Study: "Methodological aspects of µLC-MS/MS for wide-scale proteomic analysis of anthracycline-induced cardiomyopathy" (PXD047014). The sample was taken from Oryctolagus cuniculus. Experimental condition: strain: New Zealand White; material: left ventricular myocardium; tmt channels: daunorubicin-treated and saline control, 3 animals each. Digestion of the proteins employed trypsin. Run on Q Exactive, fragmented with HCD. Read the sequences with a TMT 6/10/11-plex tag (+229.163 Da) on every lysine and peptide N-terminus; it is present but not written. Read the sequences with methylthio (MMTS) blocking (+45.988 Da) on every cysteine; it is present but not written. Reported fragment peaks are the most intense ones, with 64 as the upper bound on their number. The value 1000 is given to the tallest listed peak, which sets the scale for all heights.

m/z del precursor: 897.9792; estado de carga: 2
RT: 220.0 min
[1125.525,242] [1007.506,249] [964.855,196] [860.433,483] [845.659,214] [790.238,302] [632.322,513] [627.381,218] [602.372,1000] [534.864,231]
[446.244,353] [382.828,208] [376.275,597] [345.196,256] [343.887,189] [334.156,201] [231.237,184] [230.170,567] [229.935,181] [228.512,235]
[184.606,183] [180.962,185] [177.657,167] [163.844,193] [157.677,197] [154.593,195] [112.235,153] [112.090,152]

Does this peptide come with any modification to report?
No.

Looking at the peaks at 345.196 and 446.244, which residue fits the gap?
The gap equals 101.048 and corresponds to threonine (T), which has a residue mass of 101.048.

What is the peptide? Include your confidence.
DTWVEFWPEK
Assignment confidence: 99%

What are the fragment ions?
230.17 [tag ion], 334.16 [internal FW], 345.20 [b1], 376.28 [y1], 446.24 [b2], 602.37 [y3], 632.32 [b3], 860.43 [b5], 1007.51 [b6]

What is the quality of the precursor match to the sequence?
Computed m/z 897.9770, giving +2.5 ppm error.

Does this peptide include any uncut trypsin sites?
No, none.